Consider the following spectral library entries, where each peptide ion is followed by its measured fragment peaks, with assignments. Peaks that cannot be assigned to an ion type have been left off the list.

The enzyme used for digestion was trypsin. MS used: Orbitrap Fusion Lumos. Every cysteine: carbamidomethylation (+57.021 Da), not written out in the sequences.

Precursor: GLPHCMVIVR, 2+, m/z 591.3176
```text
110.071[6%] immonium H
143.118[13%] a2
171.112[2%] b2
175.118[8%] y1
207.124[7%] internal-PH-CO
235.118[29%] internal-PH
257.160[2%] y2-NH3
298.095[2%] internal-HC
387.268[3%] y3
395.150[4%] internal-PHC
405.223[1%] b4
486.340[3%] y4
617.378[18%] y5
625.254[2%] internal-PHCMV
738.342[2%] internal-PHCMVI
777.409[72%] y6
914.467[88%] y7
1011.520[100%] y8
```
ID confidence: 0.99

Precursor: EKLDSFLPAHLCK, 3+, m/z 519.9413
```text
110.071[8%] immonium H
120.081[12%] immonium F
129.102[19%] y1-H2O
207.112[2%] internal-SF-CO
229.119[2%] internal-LD
235.107[3%] internal-SF
240.134[12%] b2-H2O
251.149[2%] internal-HL
306.155[7%] y5-NH3 2+
307.142[7%] y2
316.148[2%] internal-LDS
332.123[6%] internal-DSF-H2O
350.134[4%] internal-DSF
353.218[4%] b3-H2O
371.227[4%] b3
419.240[8%] internal-LPAH
420.228[9%] y3
463.217[4%] internal-LDSF
468.244[5%] b4-H2O
555.276[4%] b5-H2O
557.284[19%] y4
579.268[5%] internal-PAHLC
628.323[11%] y5
702.345[11%] b6-H2O
720.356[8%] b6
725.374[100%] y6
838.456[6%] y7
1072.556[3%] y9
```
ID confidence: 0.99

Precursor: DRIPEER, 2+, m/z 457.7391
```text
102.055[3%] immonium E
112.087[2%] immonium R-NH3
158.092[4%] y1-NH3
175.119[17%] y1
227.101[3%] internal-PE
255.108[20%] b2-NH3
272.135[9%] b2
287.134[2%] y2-NH3
304.161[29%] y2
356.147[1%] internal-PEE
357.220[4%] a3
368.192[2%] b3-NH3
385.218[6%] b3
433.203[1%] y3
448.734[2%] prec-H2O 2+
496.287[4%] internal-RIPE
513.229[3%] y4-NH3
530.256[31%] y4
583.318[9%] a5
611.314[20%] b5
625.327[2%] y5-H2O
643.340[12%] y5
712.361[6%] a6
740.357[8%] b6
782.414[4%] y6-NH3
799.440[41%] y6
914.468[100%] prec
```
ID confidence: 0.99